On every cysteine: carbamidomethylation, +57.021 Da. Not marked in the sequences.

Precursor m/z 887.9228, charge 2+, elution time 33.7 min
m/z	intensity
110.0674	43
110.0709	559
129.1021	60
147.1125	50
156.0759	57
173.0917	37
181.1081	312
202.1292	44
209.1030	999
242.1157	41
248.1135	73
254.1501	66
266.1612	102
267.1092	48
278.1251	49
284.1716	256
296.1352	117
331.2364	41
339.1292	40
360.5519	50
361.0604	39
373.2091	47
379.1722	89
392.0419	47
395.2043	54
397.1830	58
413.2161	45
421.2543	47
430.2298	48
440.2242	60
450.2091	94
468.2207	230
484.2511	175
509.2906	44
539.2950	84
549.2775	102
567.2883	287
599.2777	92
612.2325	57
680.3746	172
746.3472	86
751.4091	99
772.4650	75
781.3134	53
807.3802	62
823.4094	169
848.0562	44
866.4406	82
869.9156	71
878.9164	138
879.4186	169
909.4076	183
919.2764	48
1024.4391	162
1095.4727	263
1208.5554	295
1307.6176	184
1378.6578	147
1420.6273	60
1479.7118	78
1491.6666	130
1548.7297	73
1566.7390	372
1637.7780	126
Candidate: HASTAVIADYFDAEHK
Probability: 99%
PTMs: none; Mass error: -0.7 ppm; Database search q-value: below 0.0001; From protein: Phosphoglycerate kinase (pgk, A0A2D3L615); Location: 170-185; Taxon: Prevotella intermedia; Precursor neutral mass: 1773.831 Da; Order not shown by the fragments: none
Fragment assignments:
mz,ion
110.0709,Imm-H
129.1021,y1-H2O
147.1125,y1
173.0917,internal TA
181.1081,a2
209.1030,b2
266.1612,y2-H2O
267.1092,internal EH
278.1251,b3-H2O
284.1716,y2
296.1352,b3
379.1722,b4-H2O
395.2043,y3-H2O
397.1830,b4
413.2161,y3
440.2242,a5
450.2091,b5-H2O
468.2207,b5
484.2511,y4
539.2950,a6
549.2775,b6-H2O
567.2883,b6
599.2777,y5
680.3746,b7
746.3472,y6
751.4091,b8
866.4406,b9
878.9164,parent-H2O++
879.4186,parent-H2O++ 13C
909.4076,y7
1024.4391,y8
1095.4727,y9
1208.5554,y10
1307.6176,y11
1378.6578,y12
1479.7118,y13
1491.6666,b14
1548.7297,y14-H2O
1566.7390,y14
1637.7780,y15

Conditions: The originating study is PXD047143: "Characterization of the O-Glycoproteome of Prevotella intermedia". The specimen is from Prevotella intermedia ATCC 25611 = DSM 20706. Experimental condition: strain: ATCC 25611. The digestion used trypsin. The instrument in this experiment was Orbitrap Fusion Lumos.